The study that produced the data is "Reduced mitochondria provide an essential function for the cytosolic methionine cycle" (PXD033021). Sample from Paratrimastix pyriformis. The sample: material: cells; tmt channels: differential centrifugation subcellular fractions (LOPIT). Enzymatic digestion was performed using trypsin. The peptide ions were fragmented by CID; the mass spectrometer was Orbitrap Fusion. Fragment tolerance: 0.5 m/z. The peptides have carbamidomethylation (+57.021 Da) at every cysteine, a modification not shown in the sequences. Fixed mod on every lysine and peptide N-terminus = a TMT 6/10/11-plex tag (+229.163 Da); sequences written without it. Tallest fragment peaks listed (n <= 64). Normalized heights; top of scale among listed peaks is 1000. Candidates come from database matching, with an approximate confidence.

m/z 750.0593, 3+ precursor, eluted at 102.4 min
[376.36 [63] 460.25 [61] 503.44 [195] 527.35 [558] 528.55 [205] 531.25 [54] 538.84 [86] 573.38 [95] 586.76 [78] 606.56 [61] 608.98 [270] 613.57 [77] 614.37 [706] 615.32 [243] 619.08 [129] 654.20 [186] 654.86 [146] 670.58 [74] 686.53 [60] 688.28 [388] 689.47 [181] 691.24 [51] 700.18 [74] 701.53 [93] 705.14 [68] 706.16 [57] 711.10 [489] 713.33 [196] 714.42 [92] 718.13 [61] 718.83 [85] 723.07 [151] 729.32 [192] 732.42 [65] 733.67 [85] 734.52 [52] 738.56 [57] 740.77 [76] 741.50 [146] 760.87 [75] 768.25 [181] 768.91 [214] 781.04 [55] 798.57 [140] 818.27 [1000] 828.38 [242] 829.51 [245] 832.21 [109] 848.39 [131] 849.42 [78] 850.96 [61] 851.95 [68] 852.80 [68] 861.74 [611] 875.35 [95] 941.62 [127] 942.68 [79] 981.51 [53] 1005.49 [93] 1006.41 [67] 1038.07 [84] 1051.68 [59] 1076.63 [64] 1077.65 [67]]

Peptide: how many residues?
Its length is 19 residues.

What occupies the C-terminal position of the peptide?
It is arginine (R).

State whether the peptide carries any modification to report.
Nope.

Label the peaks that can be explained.
527.35 (y(5)), 586.76 (y(11)(2+)), 614.37 (y(6)), 615.32 (y(6) isotope), 619.08 (b(9)(2+)), 654.20 (b(10)(2+)), 688.28 (b(4)), 689.47 (b(4) isotope), 711.10 (b(11)(2+)), 713.33 (y(7)), 714.42 (y(7) isotope), 732.42 (y(14)(2+)), 768.25 (b(12)(2+) or b(5)-17), 781.04 (y(15)(2+)), 818.27 (b(13)(2+)), 828.38 (y(8)), 861.74 (b(14)(2+)), 941.62 (y(9)), 942.68 (y(9) isotope), 1005.49 (b(7)), 1006.41 (b(7) isotope), 1076.63 (b(8))

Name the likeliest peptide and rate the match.
TQTQPGYACAIDVSPAALR
Certainty: secure

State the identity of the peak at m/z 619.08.
For m/z 619.08, the assignment is b(9)(2+): the first 9 residues (TQTQPGYAC), charge 2+.